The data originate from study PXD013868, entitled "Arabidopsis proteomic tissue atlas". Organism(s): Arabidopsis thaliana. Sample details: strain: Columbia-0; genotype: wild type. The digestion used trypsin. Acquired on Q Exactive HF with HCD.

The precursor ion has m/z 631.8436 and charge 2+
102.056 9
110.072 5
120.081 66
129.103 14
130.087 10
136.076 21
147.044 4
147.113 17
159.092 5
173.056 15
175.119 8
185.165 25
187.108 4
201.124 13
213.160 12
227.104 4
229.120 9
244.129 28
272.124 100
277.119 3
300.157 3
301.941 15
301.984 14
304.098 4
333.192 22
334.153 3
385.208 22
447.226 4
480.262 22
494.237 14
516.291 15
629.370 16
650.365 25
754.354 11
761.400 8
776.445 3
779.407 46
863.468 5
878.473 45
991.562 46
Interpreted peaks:
147.113 y1 +K
333.192 y2 +W
480.262 y3 +F
650.365 y5 +GL
779.407 y6 +E
878.473 y7 +V
991.562 y8 +L
173.056 b2 +DG
272.124 b3 +V
385.208 b4 +L
129.103 y1-H2O
130.087 y1-NH3
761.400 y6-H2O
244.129 a3
185.165 int VL-CO
201.124 int VE-CO
213.160 int VL
229.120 int VE
300.157 int EGL
334.153 int FW
447.226 int EGLF
102.056 immonium E
120.081 immonium F
159.092 immonium W
Putative peptide: DGVLVEGLFWK
Probability correct: 0.99
Error: +1.6 ppm | Matched intensity: 79% | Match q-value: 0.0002 | Observed mass: 1261.673 Da | Stretches of unproven order: D1-G2, G7-L8